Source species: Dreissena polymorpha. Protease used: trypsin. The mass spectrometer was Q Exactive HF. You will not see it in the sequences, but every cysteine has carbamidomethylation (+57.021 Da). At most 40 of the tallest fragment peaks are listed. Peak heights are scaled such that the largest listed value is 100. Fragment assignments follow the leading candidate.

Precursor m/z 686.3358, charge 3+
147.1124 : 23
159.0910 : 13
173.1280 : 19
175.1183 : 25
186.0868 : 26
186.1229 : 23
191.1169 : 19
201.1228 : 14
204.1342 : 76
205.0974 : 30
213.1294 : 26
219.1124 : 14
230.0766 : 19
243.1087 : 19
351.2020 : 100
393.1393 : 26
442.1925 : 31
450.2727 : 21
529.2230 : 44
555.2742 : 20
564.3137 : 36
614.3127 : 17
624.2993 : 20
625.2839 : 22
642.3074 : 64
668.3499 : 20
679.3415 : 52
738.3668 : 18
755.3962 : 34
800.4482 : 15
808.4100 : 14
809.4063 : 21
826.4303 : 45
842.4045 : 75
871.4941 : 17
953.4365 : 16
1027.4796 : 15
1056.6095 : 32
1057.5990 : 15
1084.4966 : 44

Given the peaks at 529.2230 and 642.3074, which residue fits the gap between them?
They sit 113.0844 apart, and that matches leucine or isoleucine (L/I) (residue mass 113.0841).

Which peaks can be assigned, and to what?
147.1124 (y1) | 186.0868 (GQ internal) | 186.1229 (y2-H2O) | 191.1169 (AF-CO internal) | 204.1342 (y2) | 205.0974 (FG internal) | 219.1124 (AF internal) | 230.0766 (DN internal) | 243.1087 (GGQ internal) | 351.2020 (y3) | 393.1393 (YDN internal) | 442.1925 (PTNE internal) | 450.2727 (y4) | 529.2230 (b5) | 555.2742 (PTNEL internal) | 564.3137 (y5) | 614.3127 (a6) | 624.2993 (b6-H2O) | 625.2839 (b6-NH3) | 642.3074 (b6) | 679.3415 (y6) | 738.3668 (b7-NH3) | 755.3962 (b7) | 808.4100 (b8-H2O) | 809.4063 (b8-NH3) | 826.4303 (b8) | 842.4045 (y7) | 953.4365 (y8-NH3) | 1027.4796 (y9) | 1084.4966 (y10)

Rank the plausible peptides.
SPTNELIAFGGQYDNVFGK (confidence 0.99)

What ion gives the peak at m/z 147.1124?
m/z 147.1124 is labelled y1, which refers to the last residue (K), charge 1+.

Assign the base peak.
The peak at m/z 351.2020 is the ion y3, which here means the last 3 residues (FGK), charge 1+.

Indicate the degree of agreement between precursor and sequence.
Theoretical m/z 686.3373; mass error -2.2 ppm.

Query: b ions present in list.
b5, b6, b7 and b8.